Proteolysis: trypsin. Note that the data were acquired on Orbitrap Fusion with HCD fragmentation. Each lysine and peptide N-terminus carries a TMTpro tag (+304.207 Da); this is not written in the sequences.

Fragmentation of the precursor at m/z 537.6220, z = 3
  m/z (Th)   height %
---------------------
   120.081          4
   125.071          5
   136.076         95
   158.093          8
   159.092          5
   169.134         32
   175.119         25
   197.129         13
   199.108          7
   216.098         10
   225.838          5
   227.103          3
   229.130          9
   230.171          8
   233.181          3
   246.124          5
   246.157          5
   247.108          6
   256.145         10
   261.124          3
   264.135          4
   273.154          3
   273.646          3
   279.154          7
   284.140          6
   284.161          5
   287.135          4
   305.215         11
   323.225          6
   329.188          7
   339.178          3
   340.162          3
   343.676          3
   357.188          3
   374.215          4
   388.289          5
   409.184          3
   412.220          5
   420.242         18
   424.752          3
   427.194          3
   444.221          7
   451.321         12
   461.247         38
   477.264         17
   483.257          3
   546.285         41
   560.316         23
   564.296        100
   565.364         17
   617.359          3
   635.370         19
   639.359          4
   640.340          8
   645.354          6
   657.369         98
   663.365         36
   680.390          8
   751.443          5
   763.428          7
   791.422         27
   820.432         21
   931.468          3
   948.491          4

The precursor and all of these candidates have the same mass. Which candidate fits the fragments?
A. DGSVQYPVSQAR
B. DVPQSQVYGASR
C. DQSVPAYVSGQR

A.

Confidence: high
Labelled peaks: 136.076 [immonium Y], 158.093 [y1-NH3], 169.134 [PV-CO internal], 175.119 [y1], 197.129 [PV internal], 216.098 [SQ internal], 229.130 [y2-NH3], 246.157 [y2], 261.124 [YP internal], 284.161 [PVS internal], 287.135 [SQA internal], 305.215 [tag ion], 329.188 [y6(2+)], 357.188 [y3-NH3], 374.215 [y3], 412.220 [PVSQ internal], 420.242 [b1], 444.221 [y4-NH3], 461.247 [y4], 477.264 [b2], 483.257 [PVSQA internal], 546.285 [b3-H2O], 560.316 [y5], 564.296 [b3], 635.370 [a4], 639.359 [y6-H2O], 640.340 [y6-NH3], 645.354 [b4-H2O], 657.369 [y6], 663.365 [b4], 763.428 [a5], 791.422 [b5], 820.432 [y7], 931.468 [y8-NH3], 948.491 [y8]